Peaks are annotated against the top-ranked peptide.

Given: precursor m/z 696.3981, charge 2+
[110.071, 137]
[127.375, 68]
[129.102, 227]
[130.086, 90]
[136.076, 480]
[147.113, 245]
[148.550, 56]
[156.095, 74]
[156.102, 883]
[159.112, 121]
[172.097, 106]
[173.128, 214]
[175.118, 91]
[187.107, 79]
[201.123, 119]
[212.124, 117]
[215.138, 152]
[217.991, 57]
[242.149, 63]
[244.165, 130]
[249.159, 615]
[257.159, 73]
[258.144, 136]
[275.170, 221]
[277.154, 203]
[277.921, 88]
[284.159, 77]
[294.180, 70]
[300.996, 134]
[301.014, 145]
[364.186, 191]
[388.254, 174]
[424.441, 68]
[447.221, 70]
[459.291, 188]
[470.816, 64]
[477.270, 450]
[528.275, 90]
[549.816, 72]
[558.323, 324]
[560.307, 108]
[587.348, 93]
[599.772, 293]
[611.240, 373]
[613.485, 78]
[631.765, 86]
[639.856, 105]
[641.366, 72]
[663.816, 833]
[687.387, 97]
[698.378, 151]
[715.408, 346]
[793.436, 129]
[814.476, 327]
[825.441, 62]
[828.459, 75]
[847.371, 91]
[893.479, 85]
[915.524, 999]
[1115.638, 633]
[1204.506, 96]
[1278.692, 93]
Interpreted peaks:
147.113: y1
275.170: y2
388.254: y3
459.291: y4
587.348: y5
294.180: y5²⁺
715.408: y6
814.476: y7
915.524: y8
1115.638: y9
558.323: y9²⁺
1278.692: y10
639.856: y10²⁺
277.154: b2
477.270: b3
129.102: y1-H2O
130.086: y1-NH3
257.159: y2-H2O
258.144: y2-NH3
698.378: y6-NH3
560.307: b4-H2O
249.159: a2
687.387: precursor-H2O²⁺
173.128: int TV-CO
201.123: int TV
242.149: int IQ
364.186: int YK[+72.0211]
136.076: imm. Y
Proposed sequence: IYK[+72.0211]TVQQAIQK [highly likely]
Monoisotopic mass: 1390.7820 Da
Backbone bonds with an ion: 10 of 10
Order taken from the database: none

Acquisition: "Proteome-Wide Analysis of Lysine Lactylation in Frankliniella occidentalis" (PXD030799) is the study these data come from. The sample analysed here came from Frankliniella sp. BIOUG14947-G11. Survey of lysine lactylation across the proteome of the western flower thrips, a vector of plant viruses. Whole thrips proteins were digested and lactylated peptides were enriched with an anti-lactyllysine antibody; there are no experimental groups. Sample conditions: material: whole insect; extract: anti-lactyllysine immunoaffinity enrichment. The proteins underwent trypsin digestion. Run on Q Exactive HF, fragmented with HCD.